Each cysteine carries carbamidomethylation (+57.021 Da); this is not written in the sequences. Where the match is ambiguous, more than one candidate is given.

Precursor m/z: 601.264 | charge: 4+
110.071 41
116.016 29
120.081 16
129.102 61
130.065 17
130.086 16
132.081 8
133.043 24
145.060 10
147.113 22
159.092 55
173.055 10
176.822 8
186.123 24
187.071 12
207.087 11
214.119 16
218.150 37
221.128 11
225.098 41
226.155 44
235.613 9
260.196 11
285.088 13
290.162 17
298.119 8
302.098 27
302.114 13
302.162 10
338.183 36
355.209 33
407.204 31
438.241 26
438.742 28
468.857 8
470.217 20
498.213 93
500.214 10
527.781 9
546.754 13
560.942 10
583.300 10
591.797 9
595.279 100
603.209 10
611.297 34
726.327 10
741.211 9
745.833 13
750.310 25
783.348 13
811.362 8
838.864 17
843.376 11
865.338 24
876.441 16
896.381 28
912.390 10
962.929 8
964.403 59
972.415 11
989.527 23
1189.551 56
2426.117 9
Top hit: HSICIN(deam)GEWDPKVDCNEEAK [very strong]
PTMs: deamidation on N6
Elemental formula: C100H152N28O37S2
Calculated mass: 2401.0315 Da
Explained intensity: 68%
Bond coverage: 14 of 19
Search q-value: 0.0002
Residues whose order the peaks leave open: H1-S2, W9-D10, C15-E18
Matched peaks:
mz,ion
147.113,y1
218.150,y2
750.310,y6
865.338,y7
964.403,y8
546.754,y9^2+
1189.551,y10
595.279,y10^2+
745.833,y12^2+
838.864,y14^2+
896.381,y15^2+
225.098,b2
338.183,b3
498.213,b4
611.297,b5
726.327,b6
783.348,b7
912.390,b8
129.102,y1-18
130.086,y1-17
207.087,b2-18
470.217,a4
583.300,a5
145.060,internal-N(deam)G-28
173.055,internal-N(deam)G
187.071,internal-GE
226.155,internal-PK
302.098,internal-N(deam)GE
302.114,internal-WD
110.071,immonium H
133.043,immonium C(cam)
159.092,immonium W

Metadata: Protein digestion was performed with trypsin. Source instrument: Q Exactive.